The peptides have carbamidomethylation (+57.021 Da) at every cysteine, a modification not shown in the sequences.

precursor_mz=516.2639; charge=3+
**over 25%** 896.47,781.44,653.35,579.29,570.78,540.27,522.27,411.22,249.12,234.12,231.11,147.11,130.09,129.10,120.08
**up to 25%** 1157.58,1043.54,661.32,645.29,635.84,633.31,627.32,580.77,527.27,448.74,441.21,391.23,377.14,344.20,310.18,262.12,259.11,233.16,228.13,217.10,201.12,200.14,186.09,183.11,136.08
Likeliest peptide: EFINFDKLETYK (prob. 0.99)
Modified residues: none; Chemical formula: C73H107N15O22; Source protein: Xaa-Pro aminopeptidase (pepP, D8DZF0); Position in protein: 461-472; Organism: Segatella baroniae
Peak assignments: [(120.08, "Imm-F"), (129.10, "y1-H2O"), (130.09, "y1-NH3"), (136.08, "Imm-Y"), (147.11, "y1"), (200.14, "int IN-CO"), (228.13, "int IN"), (234.12, "int NF-CO"), (249.12, "a2"), (259.11, "b2-H2O"), (262.12, "int NF"), (310.18, "y2"), (377.14, "int NFD"), (391.23, "y6++"), (411.22, "y3"), (448.74, "y7++"), (522.27, "y8++"), (540.27, "y4"), (570.78, "y9-NH3++"), (579.29, "y9++"), (627.32, "y10-NH3++"), (635.84, "y10++"), (653.35, "y5"), (781.44, "y6"), (896.47, "y7"), (1043.54, "y8"), (1157.58, "y9")]

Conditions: The sample was obtained from Segatella baroniae B14. The protease here was trypsin. These are HCD spectra acquired on Q Exactive HF.